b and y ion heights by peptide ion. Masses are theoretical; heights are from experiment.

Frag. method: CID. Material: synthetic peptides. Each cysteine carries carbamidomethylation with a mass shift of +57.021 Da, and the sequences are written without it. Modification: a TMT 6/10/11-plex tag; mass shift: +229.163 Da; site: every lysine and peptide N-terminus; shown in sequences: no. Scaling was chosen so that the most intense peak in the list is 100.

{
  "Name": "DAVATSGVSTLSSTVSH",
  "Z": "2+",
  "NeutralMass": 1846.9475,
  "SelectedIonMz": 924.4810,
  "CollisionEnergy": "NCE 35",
  "x": [342.177, 345.197, 416.234, 443.225, 515.303, 530.257, 537.775, 581.291, 586.340, 617.289, 631.815, 667.333, 687.387, 716.868, 730.373, 752.386, 774.419, 831.421, 930.509, 1017.521, 1074.543, 1118.589, 1161.575, 1231.673, 1262.622, 1318.705, 1333.659, 1405.737, 1432.728, 1503.765, 1506.785, 1605.853, 1692.885],
  "i": [8, 43, 32, 11, 43, 16, 5, 8, 43, 35, 8, 5, 35, 14, 32, 24, 35, 100, 51, 46, 19, 22, 16, 30, 27, 27, 30, 11, 8, 19, 11, 24, 59],
  "annotation": ["y3", "b1", "b2", "y4", "b3", "y5", "y11++", "y12++", "b4", "y6", "y13++", "y14++", "b5", "y15++", "y7", "y16++", "b6", "y8", "b8", "y10", "y11", "b10", "y12", "b11", "y13", "b12", "y14", "b13", "y15", "y16", "b14", "b15", "b16"]
}

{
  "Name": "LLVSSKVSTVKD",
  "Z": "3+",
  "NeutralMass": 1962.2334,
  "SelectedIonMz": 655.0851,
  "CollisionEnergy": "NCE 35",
  "x": [343.254, 439.263, 456.338, 491.303, 543.868, 555.407, 590.371, 593.402, 617.892, 636.918, 642.439, 661.408, 687.442, 691.419, 704.924, 729.471, 736.976, 754.458, 778.451, 811.000, 877.519, 915.605, 1086.729, 1185.797, 1234.777, 1272.829, 1408.841, 1472.945],
  "i": [25, 2, 30, 19, 30, 25, 15, 28, 12, 33, 9, 4, 20, 14, 61, 6, 19, 54, 33, 100, 17, 2, 1, 1, 2, 1, 1, 1],
  "annotation": ["b1", "y6++", "b2", "y2", "b6++", "b3", "y3", "b7++", "y7++", "b8++", "b4", "y8++", "b9++", "y4", "y9++", "b5", "b10++", "y10++", "y5", "y11++", "y6", "b11++", "b6", "b7", "y7", "b8", "y9", "b10"]
}

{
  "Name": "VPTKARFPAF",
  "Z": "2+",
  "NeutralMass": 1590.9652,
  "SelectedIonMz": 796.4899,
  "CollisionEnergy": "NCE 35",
  "x": [329.239, 334.176, 481.245, 527.339, 533.324, 556.371, 629.905, 632.374, 637.346, 678.432, 708.383, 713.950, 884.597, 955.634, 1065.641, 1111.735, 1166.688, 1263.741],
  "i": [26, 1, 1, 2, 2, 14, 8, 50, 3, 2, 7, 14, 3, 2, 2, 1, 2, 100],
  "annotation": ["b1", "y3", "y4", "b3", "y7++", "b6++", "b7++", "y9++", "y5", "b8++", "y6", "b9++", "b4", "b5", "y7", "b6", "y8", "y9"]
}

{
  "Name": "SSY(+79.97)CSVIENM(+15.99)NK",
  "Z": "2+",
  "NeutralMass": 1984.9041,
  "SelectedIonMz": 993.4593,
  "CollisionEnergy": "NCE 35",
  "x": [317.202, 376.276, 404.234, 490.319, 546.800, 590.316, 637.354, 647.264, 670.331, 751.397, 791.846, 807.295, 835.362, 880.440, 894.327, 993.524, 1092.592, 1106.479, 1179.624, 1235.522, 1339.655, 1349.565, 1496.600, 1582.684, 1610.643, 1669.716],
  "i": [12, 49, 12, 26, 2, 2, 22, 12, 6, 73, 5, 25, 9, 94, 30, 1, 16, 100, 15, 97, 22, 26, 14, 7, 17, 15],
  "annotation": ["b1", "y1", "b2", "y2", "y7++", "y8++", "y3", "b3", "y9++", "y4", "y10++", "b4", "y11++", "y5", "b5", "y6", "y7", "b7", "y8", "b8", "y9", "b9", "b10", "y10", "b11", "y11"]
}

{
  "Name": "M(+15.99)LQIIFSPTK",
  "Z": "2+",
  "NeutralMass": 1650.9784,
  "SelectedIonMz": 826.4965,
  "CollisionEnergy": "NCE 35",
  "x": [376.276, 377.206, 477.323, 490.290, 574.376, 618.348, 661.408, 731.432, 808.477, 844.516, 921.561, 991.585, 1034.645, 1078.617, 1162.703, 1275.787, 1276.717],
  "i": [22, 19, 4, 12, 100, 35, 87, 47, 92, 38, 95, 39, 51, 39, 26, 27, 20],
  "annotation": ["y1", "b1", "y2", "b2", "y3", "b3", "y4", "b4", "y5", "b5", "y6", "b6", "y7", "b7", "y8", "y9", "b9"]
}

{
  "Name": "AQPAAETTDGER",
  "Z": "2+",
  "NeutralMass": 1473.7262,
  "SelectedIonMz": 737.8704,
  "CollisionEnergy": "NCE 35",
  "x": [301.207, 339.656, 361.183, 429.266, 476.210, 526.319, 577.258, 597.356, 668.393, 678.305, 797.435, 807.348, 878.385, 898.483, 949.422, 999.531, 1046.475, 1114.558, 1174.533, 1300.622],
  "i": [26, 2, 94, 64, 2, 2, 3, 12, 12, 25, 34, 4, 5, 6, 5, 5, 74, 100, 12, 16],
  "annotation": ["b1", "y6++", "y3", "b2", "y4", "b3", "y5", "b4", "b5", "y6", "b6", "y7", "y8", "b7", "y9", "b8", "y10", "b9", "y11", "b11"]
}

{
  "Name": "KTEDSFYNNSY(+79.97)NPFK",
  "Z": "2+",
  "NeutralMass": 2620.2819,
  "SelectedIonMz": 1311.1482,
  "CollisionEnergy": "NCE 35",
  "x": [376.276, 523.344, 587.428, 620.397, 688.476, 734.440, 779.401, 817.518, 932.545, 944.432, 967.414, 977.469, 1001.453, 1019.577, 1049.980, 1064.502, 1123.514, 1166.646, 1178.544, 1292.587, 1329.709, 1443.752, 1455.651, 1557.795, 1602.719, 1644.827, 1689.751, 1804.778, 1887.857],
  "i": [4, 2, 9, 25, 2, 9, 2, 12, 100, 1, 1, 3, 4, 7, 2, 8, 2, 8, 7, 13, 8, 9, 4, 9, 4, 2, 50, 5, 2],
  "annotation": ["y1", "y2", "b1", "y3", "b2", "y4", "b9++", "b3", "b4", "b11++", "y13++", "y5", "b12++", "b5", "b13++", "y6", "b14++", "b6", "y7", "y8", "b7", "b8", "y9", "b9", "y10", "b10", "y11", "y12", "b11"]
}

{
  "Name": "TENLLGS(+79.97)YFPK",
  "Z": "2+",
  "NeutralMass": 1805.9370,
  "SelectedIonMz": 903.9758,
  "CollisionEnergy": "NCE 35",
  "x": [331.218, 376.276, 460.260, 473.328, 574.303, 617.328, 620.397, 674.349, 687.387, 738.870, 783.460, 800.472, 857.493, 950.459, 1007.480, 1024.491, 1120.564, 1233.648, 1334.623, 1347.691, 1431.676],
  "i": [2, 27, 6, 62, 6, 2, 9, 4, 13, 8, 28, 100, 27, 4, 3, 1, 4, 3, 27, 4, 5],
  "annotation": ["b1", "y1", "b2", "y2", "b3", "y8++", "y3", "y9++", "b4", "y10++", "y4", "b5", "b6", "y5", "y6", "b7", "y7", "y8", "b9", "y9", "b10"]
}